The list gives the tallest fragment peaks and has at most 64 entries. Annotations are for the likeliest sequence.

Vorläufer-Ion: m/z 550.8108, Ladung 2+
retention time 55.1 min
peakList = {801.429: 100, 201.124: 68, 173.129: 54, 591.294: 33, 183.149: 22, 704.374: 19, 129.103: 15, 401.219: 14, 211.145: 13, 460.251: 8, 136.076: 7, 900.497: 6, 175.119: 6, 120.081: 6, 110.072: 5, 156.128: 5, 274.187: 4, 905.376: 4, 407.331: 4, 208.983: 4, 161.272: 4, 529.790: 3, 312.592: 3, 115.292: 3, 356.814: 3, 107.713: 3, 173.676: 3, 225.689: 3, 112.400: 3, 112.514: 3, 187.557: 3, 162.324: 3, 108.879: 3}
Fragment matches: 175.119 -> y1, 274.187 -> y2, 460.251 -> y4, 591.294 -> y5, 704.374 -> y6, 801.429 -> y7, 401.219 -> y7++, 900.497 -> y8, 201.124 -> b2, 173.129 -> a2, 183.149 -> int PL-CO, 211.145 -> int PL
Call: SLVPLMGEVR
Confidence: 99%
PTMs: none
Chemical formula: C48H85N13O14S
Calculated mass: 1099.6060 Da
Explained intensity: 79%
Organism: Homo sapiens
Order not fixed by the main ion series: S1-L2, G7-E8

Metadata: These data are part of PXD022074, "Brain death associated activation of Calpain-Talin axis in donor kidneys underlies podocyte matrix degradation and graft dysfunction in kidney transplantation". organism=Homo sapiens. Sample conditions: run type: fraction series; material: kidney cortex biopsy, pooled; fraction: gel slice 17. The sample was digested using trypsin. The data come from Q Exactive HF.